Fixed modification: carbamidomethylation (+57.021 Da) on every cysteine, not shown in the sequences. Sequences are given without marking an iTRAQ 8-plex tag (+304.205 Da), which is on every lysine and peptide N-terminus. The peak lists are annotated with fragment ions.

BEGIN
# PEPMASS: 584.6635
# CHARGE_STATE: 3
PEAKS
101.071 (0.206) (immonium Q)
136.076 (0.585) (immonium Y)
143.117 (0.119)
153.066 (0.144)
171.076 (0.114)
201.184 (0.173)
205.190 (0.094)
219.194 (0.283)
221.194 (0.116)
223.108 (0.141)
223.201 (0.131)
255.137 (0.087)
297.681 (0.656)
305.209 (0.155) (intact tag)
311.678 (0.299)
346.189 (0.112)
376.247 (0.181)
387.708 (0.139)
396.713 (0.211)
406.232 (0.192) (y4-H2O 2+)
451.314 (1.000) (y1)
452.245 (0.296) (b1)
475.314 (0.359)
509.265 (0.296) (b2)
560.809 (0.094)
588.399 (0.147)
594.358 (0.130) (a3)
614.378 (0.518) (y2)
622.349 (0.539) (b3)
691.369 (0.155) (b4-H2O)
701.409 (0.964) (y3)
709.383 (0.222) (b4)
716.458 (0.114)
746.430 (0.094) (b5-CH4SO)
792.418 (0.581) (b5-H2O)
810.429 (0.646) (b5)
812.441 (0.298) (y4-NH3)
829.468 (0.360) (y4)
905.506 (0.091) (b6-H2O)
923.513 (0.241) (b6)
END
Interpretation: M(ox)GISTLQSYK [0.99]
Modifications: oxidation on M1; Precursor error: -3.5 ppm; Explained intensity: 67%; Cleavages seen: 9 of 9; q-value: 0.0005; Observed mass: 1750.969 Da; Order not fixed by the main ion series: none

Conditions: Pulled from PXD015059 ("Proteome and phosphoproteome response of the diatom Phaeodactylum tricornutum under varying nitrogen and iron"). Biological source: Phaeodactylum tricornutum. The proteins were cleaved with trypsin. MS instrument: LTQ Orbitrap Velos.